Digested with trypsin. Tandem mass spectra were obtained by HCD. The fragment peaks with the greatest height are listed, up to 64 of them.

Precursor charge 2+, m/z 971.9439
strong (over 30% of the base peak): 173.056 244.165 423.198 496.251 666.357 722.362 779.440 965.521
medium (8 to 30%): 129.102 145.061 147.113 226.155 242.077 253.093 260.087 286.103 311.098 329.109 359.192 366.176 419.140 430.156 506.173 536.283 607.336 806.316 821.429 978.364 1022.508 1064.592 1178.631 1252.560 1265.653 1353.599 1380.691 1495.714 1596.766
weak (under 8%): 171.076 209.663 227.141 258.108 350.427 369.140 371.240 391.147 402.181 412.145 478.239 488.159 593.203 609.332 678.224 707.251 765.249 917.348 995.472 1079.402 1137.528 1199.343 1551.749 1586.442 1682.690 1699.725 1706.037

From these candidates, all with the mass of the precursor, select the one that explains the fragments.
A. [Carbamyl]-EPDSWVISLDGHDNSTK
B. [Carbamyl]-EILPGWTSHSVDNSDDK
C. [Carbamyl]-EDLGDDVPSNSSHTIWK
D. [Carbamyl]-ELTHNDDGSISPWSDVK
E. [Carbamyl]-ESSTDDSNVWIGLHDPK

The peptide is [Carbamyl]-ESSTDDSNVWIGLHDPK (E).

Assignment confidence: very high
Fragment ions: 129.102 y1-18; 145.061 a1; 147.113 y1; 173.056 b1; 226.155 y2-18; 227.141 y2-17; 242.077 b2-18; 244.165 y2; 253.093 HD internal; 260.087 b2; 329.109 b3-18; 359.192 y3; 366.176 LHD internal; 391.147 SSTD internal; 419.140 STDD internal; 423.198 GLHD internal; 430.156 b4-18; 478.239 y4-18; 496.251 y4; 609.332 y5; 666.357 y6; 678.224 b6; 765.249 b7; 779.440 y7; 965.521 y8; 978.364 b9; 1064.592 y9; 1178.631 y10; 1265.653 y11; 1380.691 y12; 1495.714 y13; 1596.766 y14; 1682.690 b15-17; 1699.725 b15